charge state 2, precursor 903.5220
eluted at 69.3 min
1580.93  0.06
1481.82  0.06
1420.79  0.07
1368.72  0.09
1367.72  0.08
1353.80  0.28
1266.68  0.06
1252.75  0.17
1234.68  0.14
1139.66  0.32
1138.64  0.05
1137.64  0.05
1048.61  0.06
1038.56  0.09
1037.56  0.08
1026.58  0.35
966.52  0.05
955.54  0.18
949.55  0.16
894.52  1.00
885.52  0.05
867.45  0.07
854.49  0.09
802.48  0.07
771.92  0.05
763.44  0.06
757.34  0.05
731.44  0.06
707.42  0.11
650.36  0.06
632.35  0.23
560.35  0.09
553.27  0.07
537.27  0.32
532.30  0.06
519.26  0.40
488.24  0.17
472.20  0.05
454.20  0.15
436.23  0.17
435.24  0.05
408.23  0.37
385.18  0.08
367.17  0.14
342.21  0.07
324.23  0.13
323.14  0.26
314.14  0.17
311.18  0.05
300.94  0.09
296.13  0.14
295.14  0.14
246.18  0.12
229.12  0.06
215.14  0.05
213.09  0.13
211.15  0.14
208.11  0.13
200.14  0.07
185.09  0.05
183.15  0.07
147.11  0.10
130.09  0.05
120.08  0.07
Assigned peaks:
147.11 → y1 +K
246.18 → y2 +V
560.35 → y5 +SNI
707.42 → y6 +F
854.49 → y7 +F
955.54 → y8 +T
1026.58 → y9 +A
1139.66 → y10 +L
1252.75 → y11 +L
1353.80 → y12 +T
1580.93 → y15 +GGI
130.09 → y1-NH3
208.11 → b2-H2O
323.14 → b4-NH3
435.24 → b5-H2O
436.23 → b5-NH3
537.27 → b6-NH3
650.36 → b7-NH3
763.44 → b8-NH3
894.52 → p-H2O^2+
215.14 → int IT
120.08 → immonium F
Assignment: QPGGITLLATFFSNIVK
Match confidence: 99%
Modifications: none; Theoretical neutral mass: 1805.0087 Da; Precursor mass error: +11.5 ppm; Explained intensity: 48%; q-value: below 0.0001; Observed mass: 1805.029 Da; Order taken from the database: Q1-P2, G3-I5, S13-I15

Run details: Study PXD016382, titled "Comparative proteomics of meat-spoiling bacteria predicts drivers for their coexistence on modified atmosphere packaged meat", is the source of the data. Experimental condition: material: bacterial cells; medium: meat simulation medium; time: exponential growth phase. Digestion protease: trypsin. Acquisition: HCD on Q Exactive HF-X.